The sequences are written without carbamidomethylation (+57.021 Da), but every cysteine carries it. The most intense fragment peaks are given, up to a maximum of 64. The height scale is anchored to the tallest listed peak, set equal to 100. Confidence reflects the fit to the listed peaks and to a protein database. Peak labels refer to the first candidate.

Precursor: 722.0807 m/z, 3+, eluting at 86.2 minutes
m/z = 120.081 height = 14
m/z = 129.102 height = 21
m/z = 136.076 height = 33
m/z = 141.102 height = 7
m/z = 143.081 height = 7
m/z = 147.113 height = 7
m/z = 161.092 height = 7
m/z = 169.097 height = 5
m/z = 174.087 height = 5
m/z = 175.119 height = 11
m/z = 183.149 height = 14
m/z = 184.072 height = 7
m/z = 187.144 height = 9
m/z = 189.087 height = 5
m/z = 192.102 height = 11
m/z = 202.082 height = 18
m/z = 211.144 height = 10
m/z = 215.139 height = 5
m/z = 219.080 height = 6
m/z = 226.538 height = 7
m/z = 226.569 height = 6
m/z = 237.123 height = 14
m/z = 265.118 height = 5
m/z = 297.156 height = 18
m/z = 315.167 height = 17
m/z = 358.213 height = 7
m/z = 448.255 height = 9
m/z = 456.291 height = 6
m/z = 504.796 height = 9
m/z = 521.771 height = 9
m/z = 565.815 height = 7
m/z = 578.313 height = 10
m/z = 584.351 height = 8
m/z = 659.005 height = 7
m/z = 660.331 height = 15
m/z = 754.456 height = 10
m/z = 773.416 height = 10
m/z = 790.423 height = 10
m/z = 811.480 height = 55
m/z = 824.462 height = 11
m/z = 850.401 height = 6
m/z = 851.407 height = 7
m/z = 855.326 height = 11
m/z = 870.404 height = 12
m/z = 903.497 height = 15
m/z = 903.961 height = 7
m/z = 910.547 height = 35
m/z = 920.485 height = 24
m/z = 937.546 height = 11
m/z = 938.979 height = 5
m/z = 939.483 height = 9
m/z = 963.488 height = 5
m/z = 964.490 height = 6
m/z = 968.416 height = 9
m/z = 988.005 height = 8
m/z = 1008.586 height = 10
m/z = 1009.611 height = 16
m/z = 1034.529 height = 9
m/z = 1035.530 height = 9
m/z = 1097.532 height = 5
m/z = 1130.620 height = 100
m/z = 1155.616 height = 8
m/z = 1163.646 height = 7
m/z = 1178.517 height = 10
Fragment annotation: 175.119 y1+ +R, 456.291 y4+ +API, 584.351 y5+ +Q, 754.456 y7+ +GI, 811.480 y8+ +G, 910.547 y9+ +V, 1009.611 y10+ +V, 211.144 b2+ +LP, 824.462 b7+, 937.546 b8+ +L, 1008.586 b9+ +A, 504.796 b9++, 1155.616 b10+ +M[Oxidation], 578.313 b10++, 183.149 a2+, 297.156 QAP internal
Ranking: {"LPSREQLLAM[Oxidation]VVGGIQAPIR": "very high"}
PTMs: oxidation on M10; Calculated mass: 2163.2198 Da; Share of listed intensity explained: 30%; Backbone bonds with an ion: 11 of 19; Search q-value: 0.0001; From protein: Large ribosomal subunit protein uL10 (rplJ, H9UF11); Location: 136-155; Measured neutral mass: 2163.220 Da
Probable co-eluting peptide: NSIPIFIGIDEAR/2 at m/z 722.89, with 202.082 b2+, 315.167 b3+, 660.331 y6+, 773.416 y7+, 920.485 y8+, 1130.620 y10+

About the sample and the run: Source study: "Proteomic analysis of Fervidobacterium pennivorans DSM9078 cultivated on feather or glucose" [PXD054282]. This one is from Fervidobacterium pennivorans DSM 9078. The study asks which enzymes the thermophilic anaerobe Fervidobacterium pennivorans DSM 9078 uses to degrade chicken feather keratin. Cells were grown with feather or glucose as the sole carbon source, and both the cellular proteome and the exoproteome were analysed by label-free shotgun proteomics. The digest was prepared with trypsin. Spectrometer: Orbitrap Exploris 480.